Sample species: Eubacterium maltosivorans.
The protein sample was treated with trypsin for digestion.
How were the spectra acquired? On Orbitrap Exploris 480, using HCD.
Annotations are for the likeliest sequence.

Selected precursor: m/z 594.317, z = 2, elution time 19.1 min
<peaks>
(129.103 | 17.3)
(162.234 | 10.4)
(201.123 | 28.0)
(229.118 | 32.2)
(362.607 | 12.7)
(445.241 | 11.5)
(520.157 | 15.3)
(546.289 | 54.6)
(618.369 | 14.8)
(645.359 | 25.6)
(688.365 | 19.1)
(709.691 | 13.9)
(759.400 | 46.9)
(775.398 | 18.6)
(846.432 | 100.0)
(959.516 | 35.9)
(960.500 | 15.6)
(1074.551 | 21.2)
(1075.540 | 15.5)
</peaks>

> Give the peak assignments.
445.241 [y5], 546.289 [y6 +T], 645.359 [y7 +V], 759.400 [y8 +N], 846.432 [y9 +S], 959.516 [y10 +L], 1074.551 [y11 +D], 229.118 [b2 +ID], 129.103 [y1-H2O], 201.123 [a2]

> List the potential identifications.
IDLSNVTGSGPK
ID confidence: 0.99